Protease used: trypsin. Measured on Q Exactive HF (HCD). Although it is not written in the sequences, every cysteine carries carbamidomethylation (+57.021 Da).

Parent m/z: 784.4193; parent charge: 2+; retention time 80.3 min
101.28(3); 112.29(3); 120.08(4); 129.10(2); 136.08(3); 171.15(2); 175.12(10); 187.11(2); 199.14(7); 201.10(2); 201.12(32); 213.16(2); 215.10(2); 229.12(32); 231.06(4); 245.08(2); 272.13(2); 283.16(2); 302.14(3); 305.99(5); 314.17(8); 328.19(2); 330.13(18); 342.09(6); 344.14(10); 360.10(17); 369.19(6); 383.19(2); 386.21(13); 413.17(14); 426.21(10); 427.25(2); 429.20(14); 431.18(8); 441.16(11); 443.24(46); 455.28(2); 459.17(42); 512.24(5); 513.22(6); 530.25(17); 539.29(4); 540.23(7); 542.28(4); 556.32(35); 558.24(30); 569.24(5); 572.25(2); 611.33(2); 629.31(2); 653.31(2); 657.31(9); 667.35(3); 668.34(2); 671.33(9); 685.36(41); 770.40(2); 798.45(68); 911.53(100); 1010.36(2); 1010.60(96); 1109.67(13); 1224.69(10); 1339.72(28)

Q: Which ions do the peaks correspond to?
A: int(VV-CO) = 171.15, y1 = 175.12, int(DV-CO) = 187.11, int(VV) = 199.14, a2 = 201.12, int(VI) = 213.16, int(DV) = 215.10, b2 = 229.12, int(DD) = 231.06, int(ED) = 245.08, y2-NH3 = 272.13, int(DVV) = 314.17, int(DDV) = 330.13, int(EDD-H2O) = 342.09, b3 = 344.14, int(EDD) = 360.10, y3-NH3 = 369.19, y3 = 386.21, y4-NH3 = 426.21, int(DVVI) = 427.25, int(DDVV) = 429.20, a4 = 431.18, b4-H2O = 441.16, y4 = 443.24, int(VILE) = 455.28, b4 = 459.17, a5 = 530.25, y5-NH3 = 539.29, b5-H2O = 540.23, y5 = 556.32, b5 = 558.24, a6 = 629.31, b6 = 657.31, y6-H2O = 667.35, y6-NH3 = 668.34, y6 = 685.36, b7 = 770.40, y7 = 798.45, y8 = 911.53, y9 = 1010.60, y10 = 1109.67, y11 = 1224.69, y12 = 1339.72

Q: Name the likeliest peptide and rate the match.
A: VEDDVVILELGPNR
Confidence in the match: very strong

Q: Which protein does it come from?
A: Preprotein translocase, yajc subunit (CD630_28010, Q183N6), residues 61 to 74.

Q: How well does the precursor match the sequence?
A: The m/z should be 784.4199 in theory, so the error is -0.8 ppm.